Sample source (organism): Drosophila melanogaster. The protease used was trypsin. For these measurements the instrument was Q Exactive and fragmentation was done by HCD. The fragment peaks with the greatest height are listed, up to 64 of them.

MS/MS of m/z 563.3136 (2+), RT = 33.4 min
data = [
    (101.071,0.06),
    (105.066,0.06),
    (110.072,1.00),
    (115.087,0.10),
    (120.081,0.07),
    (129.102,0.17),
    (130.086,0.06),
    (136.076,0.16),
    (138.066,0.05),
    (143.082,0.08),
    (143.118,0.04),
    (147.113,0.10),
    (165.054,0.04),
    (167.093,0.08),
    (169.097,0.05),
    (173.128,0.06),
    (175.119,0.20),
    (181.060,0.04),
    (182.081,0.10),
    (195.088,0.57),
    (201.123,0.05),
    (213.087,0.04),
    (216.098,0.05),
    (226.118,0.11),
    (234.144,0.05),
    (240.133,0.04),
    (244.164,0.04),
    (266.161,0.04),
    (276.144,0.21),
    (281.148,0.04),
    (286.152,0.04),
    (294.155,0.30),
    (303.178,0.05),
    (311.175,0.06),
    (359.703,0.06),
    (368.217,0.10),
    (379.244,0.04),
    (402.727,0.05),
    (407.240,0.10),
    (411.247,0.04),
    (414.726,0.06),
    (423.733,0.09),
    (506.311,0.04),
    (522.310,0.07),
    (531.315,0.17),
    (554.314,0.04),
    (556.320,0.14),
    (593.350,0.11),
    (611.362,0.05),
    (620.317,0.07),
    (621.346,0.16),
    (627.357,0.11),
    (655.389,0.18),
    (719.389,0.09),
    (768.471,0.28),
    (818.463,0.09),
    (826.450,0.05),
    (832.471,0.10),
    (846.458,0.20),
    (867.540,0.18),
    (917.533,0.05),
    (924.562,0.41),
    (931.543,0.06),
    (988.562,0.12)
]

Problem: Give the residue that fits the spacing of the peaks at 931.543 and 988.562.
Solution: The step is 57.019; glycine (G) has residue mass 57.021 and matches it.

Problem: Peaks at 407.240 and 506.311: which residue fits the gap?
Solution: Delta = 99.071; match: valine (V) (residue mass 99.068).

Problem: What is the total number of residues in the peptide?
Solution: 11 residues in total.

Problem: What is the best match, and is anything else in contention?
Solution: HGVIVGM(ox)IGAR [99%]

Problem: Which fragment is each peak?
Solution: 110.072 = immonium H, 195.088 = b2, 924.562 = y10-CH4SO, 294.155 = b3, 768.471 = y8-CH4SO, 276.144 = b3-H2O, 175.119 = y1, 655.389 = y7-CH4SO, 867.540 = y9-CH4SO, 531.315 = precursor-CH4SO^2+, 556.320 = y6-CH4SO, 988.562 = y10, 832.471 = y8, 407.240 = b4, 719.389 = y7, 167.093 = a2, 620.317 = y6, 931.543 = y9, 303.178 = y3, 266.161 = a3, 506.311 = b5, 379.244 = a4, 286.152 = y3-NH3, 554.314 = precursor-H2O^2+

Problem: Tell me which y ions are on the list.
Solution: y1, y3, y6, y7, y8, y9 and y10.

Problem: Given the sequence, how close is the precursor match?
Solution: Calculated m/z 563.3135 implies an error of +0.2 ppm.

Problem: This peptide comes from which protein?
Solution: ADP-ribosylarginine hydrolase CG2909 (CG2909, Q9W2W5), residues 214 to 224.

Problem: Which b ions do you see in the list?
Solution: b2, b3, b4 and b5.